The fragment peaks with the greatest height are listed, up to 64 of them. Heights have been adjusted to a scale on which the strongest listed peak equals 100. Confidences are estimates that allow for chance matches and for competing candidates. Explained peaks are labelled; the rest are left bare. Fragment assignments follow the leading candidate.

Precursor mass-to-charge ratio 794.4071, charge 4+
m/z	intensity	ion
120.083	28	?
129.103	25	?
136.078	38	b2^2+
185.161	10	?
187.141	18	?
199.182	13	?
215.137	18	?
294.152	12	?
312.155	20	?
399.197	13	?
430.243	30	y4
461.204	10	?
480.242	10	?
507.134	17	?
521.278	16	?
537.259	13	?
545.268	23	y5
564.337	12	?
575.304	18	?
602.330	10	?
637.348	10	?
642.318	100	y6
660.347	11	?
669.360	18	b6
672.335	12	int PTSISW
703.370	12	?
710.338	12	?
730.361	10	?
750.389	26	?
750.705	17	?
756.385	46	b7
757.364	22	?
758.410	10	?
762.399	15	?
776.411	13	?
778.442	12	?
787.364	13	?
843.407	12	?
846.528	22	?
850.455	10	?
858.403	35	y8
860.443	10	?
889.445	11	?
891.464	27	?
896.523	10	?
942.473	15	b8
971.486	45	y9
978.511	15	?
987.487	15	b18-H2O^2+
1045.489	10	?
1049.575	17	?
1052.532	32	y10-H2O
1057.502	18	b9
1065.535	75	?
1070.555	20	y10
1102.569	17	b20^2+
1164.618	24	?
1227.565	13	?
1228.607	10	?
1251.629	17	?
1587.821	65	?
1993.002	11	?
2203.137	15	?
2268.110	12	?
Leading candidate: NRPTSISWDGLDSGKLYTLVLTDPDAPSR
Match confidence: 90%
Mods: none | Elemental formula: C139H220N38O47 | Monoisotopic mass: 3173.5993 Da | From protein: Phosphatidylethanolamine-binding protein 1 (PEBP1, P30086) | Protein's organism: Homo sapiens | Measured neutral mass: 3173.599 Da | Order not fixed by the main ion series: N1-R2, P3-I6, G10-L19, T22-D23, A26-R29

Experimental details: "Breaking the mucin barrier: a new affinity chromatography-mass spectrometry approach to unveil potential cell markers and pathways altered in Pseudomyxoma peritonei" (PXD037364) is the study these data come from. Species listed for the study: Homo sapiens and Trypanosoma cruzi cruzi. Proteolytic enzyme: trypsin. Spectrometer: TripleTOF 6600.